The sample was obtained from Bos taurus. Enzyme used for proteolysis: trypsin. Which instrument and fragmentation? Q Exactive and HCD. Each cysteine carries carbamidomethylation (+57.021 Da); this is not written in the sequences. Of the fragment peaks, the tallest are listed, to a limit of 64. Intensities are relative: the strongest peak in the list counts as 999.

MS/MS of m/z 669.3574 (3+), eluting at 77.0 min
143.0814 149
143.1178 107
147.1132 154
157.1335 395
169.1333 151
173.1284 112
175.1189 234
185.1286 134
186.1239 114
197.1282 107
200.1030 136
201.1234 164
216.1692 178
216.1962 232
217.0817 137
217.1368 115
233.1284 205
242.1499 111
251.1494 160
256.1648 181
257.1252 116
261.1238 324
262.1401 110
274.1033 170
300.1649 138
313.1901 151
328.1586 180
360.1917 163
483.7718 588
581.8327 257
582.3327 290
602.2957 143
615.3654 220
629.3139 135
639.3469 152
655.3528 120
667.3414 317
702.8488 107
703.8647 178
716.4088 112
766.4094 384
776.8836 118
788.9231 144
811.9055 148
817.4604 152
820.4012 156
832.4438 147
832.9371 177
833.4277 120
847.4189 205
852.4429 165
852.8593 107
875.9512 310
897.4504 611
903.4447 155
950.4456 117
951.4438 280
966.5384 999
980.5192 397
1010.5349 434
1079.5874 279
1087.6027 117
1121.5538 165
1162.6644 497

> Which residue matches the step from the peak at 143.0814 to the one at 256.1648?
The gap amounts to 113.0834; the matching residue is leucine or isoleucine (L/I) at residue mass 113.0841.

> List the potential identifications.
- AAISSGIEDPVPTLHLTER: 99%

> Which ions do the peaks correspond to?
175.1189 y1, 655.3528 y5, 966.5384 y8, 483.7718 y8++, 1162.6644 y10, 581.8327 y10++, 639.3469 y11++, 703.8647 y12++, 788.9231 y14++, 832.4438 y15++, 875.9512 y16++, 143.0814 b2, 256.1648 b3, 582.3327 y10++ isotope
Further peaks fit a co-eluting peptide: GAAGALMVYDITR/2 at m/z 669.35, with 200.1030 b3, 257.1252 b4, 667.3414 y5, 766.4094 y6, 897.4504 y7, 1010.5349 y8